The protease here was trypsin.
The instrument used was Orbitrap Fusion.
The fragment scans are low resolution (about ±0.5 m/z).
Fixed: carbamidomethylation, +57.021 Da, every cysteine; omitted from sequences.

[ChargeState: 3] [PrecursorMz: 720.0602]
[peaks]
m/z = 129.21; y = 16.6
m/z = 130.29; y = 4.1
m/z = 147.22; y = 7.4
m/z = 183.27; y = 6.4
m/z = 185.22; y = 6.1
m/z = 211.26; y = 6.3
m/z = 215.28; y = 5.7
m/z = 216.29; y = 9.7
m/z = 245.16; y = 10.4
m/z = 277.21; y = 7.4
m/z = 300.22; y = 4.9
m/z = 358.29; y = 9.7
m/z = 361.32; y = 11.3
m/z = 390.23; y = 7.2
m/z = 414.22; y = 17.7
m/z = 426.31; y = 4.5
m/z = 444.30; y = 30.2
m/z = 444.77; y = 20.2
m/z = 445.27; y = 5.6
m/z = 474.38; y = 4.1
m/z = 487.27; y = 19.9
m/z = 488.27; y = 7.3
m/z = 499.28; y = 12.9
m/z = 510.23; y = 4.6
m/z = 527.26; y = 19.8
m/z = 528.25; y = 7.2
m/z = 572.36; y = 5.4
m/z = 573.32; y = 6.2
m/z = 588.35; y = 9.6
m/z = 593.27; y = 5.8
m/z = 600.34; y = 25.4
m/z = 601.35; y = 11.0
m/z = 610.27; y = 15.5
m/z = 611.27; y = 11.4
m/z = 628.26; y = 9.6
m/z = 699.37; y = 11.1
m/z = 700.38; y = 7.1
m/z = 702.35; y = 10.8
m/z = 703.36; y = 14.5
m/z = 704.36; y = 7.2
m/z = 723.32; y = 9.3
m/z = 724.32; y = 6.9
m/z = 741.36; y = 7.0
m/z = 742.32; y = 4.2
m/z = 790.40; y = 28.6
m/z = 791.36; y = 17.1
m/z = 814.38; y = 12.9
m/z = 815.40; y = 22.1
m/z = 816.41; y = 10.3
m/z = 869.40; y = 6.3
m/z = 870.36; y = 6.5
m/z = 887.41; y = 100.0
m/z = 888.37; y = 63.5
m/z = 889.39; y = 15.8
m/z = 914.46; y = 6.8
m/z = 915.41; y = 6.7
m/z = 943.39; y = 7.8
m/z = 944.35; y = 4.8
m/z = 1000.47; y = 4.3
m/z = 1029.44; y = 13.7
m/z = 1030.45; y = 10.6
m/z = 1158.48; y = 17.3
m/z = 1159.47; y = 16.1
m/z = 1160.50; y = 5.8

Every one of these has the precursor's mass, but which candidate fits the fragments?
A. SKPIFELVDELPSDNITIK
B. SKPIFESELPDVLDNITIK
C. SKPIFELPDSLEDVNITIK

A - SKPIFELVDELPSDNITIK. Compare the matched b and y ions: 18 for A, 13 for B and 10 for C.

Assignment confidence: secure
Ion assignments: 361.32 y_3; 474.38 y_4; 588.35 y_5; 703.36 y_6; 790.40 y_7; 887.41 y_8; 444.30 y_8++; 1000.47 y_9; 426.31 b_4; 573.32 b_5; 702.35 b_6; 815.40 b_7; 914.46 b_8; 1029.44 b_9; 1158.48 b_10; 869.40 y_8-H2O; 870.36 y_8-NH3; 704.36 y_6 isotope; 791.36 y_7 isotope; 816.41 b_7 isotope; 888.37 y_8 isotope; 1030.45 b_9 isotope